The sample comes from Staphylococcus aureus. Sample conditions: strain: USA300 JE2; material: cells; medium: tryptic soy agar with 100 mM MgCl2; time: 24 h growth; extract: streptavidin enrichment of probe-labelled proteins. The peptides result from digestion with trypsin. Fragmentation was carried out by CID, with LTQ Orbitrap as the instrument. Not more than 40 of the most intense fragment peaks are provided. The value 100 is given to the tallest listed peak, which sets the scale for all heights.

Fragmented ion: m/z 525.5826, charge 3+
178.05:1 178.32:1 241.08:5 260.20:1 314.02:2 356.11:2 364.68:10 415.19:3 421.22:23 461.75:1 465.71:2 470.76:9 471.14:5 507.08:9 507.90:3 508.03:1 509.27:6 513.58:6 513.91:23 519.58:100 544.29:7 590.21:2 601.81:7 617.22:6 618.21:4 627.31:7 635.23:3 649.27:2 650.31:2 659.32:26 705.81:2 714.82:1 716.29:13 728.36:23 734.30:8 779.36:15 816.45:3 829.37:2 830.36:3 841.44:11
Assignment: QEDDFVITDDHIK
Assignment confidence: 0.99
Also possible: none in contention
Chemical formula: C68H103N17O26; Monoisotopic mass: 1573.7260 Da; Mass error: -0.0 ppm; Intensity explained: 79%; Bonds covered: 9 of 12; Source protein: Aconitate hydratase A (acnA, P63433); Species: Staphylococcus aureus; Precursor neutral mass: 1573.726 Da
Fragment ions: y2 (260.20), y5 (627.31), y6 (728.36), y6++ (364.68), y7 (841.44), y7++ (421.22), y8++ (470.76), y9++ (544.29), y10++ (601.81), y11++ (659.32), b5 (635.23), b6 (734.30), b12++ (714.82), y8-H2O++ (461.75), y11-H2O++ (650.31), b2-NH3 (241.08), b3-NH3 (356.11), b4-NH3 (471.14), b5-H2O (617.22), b5-NH3 (618.21), b6-H2O (716.29), b7-H2O (829.37), b7-NH3 (830.36), b11-H2O++ (649.27), b12-H2O++ (705.81), p-H2O+++ (519.58)